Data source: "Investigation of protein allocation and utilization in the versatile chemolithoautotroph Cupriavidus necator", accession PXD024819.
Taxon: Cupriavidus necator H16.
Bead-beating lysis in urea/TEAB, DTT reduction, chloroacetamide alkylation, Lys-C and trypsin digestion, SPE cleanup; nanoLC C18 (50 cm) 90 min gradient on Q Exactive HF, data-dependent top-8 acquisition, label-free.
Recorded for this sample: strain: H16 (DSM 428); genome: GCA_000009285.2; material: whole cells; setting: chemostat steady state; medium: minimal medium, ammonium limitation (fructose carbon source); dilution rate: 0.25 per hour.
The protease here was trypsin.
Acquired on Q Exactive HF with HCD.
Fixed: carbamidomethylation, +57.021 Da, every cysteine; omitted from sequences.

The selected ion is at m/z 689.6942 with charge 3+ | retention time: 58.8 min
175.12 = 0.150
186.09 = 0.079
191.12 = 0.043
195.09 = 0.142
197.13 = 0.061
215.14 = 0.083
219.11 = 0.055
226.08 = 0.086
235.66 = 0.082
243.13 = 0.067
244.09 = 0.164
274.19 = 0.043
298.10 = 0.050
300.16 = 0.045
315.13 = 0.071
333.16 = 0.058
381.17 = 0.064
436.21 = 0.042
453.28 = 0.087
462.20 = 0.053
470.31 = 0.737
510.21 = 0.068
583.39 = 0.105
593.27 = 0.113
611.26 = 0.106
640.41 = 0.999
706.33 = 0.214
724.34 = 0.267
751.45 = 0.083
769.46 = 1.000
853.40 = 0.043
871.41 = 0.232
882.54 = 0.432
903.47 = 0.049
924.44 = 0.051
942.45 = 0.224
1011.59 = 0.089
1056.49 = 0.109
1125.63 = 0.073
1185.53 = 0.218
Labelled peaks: 175.12 y1; 274.19 y2; 470.31 y4; 235.66 y4²⁺; 583.39 y5; 640.41 y6; 769.46 y7; 882.54 y8; 1011.59 y9; 1125.63 y10; 195.09 b2; 381.17 b3; 510.21 b4; 611.26 b5; 724.34 b6; 871.41 b7; 436.21 b7²⁺; 942.45 b8; 1056.49 b9; 1185.53 b10; 593.27 b10²⁺; 453.28 y4-NH3; 751.45 y7-H2O; 706.33 b6-H2O; 853.40 b7-H2O; 924.44 b8-H2O; 186.09 internal AN; 191.12 internal FA-CO; 197.13 internal PV; 215.14 internal TI; 219.11 internal FA; 226.08 internal NE-H2O; 243.13 internal EL; 244.09 internal NE; 300.16 internal LEG; 315.13 internal ANE; 333.16 internal FAN; 462.20 internal FANE
Top hit: GHWETIFANELEGLPVVR
Certainty: confident
PTMs: none | Formula: C95H143N25O27 | Monoisotopic mass: 2066.0585 Da | Explained intensity: 99% | Bond coverage: 15 of 17 | Protein match: MBL fold metallo-hydrolase (H16_A0164, Q0KFA5) | Protein positions: 72-89 | Observed mass: 2066.061 Da | Residues whose order the peaks leave open: G1-H2, P15-V16